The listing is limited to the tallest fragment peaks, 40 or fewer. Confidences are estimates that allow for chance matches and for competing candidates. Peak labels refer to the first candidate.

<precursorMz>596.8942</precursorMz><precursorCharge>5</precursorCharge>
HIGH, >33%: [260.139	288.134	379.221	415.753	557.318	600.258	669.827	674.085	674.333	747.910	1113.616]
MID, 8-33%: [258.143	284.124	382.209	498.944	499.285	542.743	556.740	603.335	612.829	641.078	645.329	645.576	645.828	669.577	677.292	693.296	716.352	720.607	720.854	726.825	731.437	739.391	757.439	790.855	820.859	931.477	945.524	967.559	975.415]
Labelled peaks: 258.143 (y2-H2O) | 260.139 (a2) | 284.124 (int PAD) | 288.134 (b2) | 382.209 (int PGVQ) | 415.753 (y7 2+) | 498.944 (y14 3+) | 603.335 (y5) | 612.829 (y11-NH3 2+) | 731.437 (y6) | 739.391 (y14-NH3 2+) | 747.910 (y14 2+) | 820.859 (b14 2+) | 945.524 (y8) | 1113.616 (y10)
Possible sequences:
- TWDWRETGTEHSPGVQPADVKEVVEK, probability 90%
PTMs: none
Chemical formula: C131H198N36O44
Bonds covered: 8 of 25
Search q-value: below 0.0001
Taxon: Homo sapiens
Observed mass: 2979.435 Da

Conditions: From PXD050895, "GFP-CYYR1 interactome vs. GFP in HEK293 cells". Organism: Homo sapiens. The sample: strain: HEK293; material: cell lysate; extract: GFP-Trap affinity pull-down. The enzyme used for digestion was trypsin. Acquired on Q Exactive HF-X with HCD.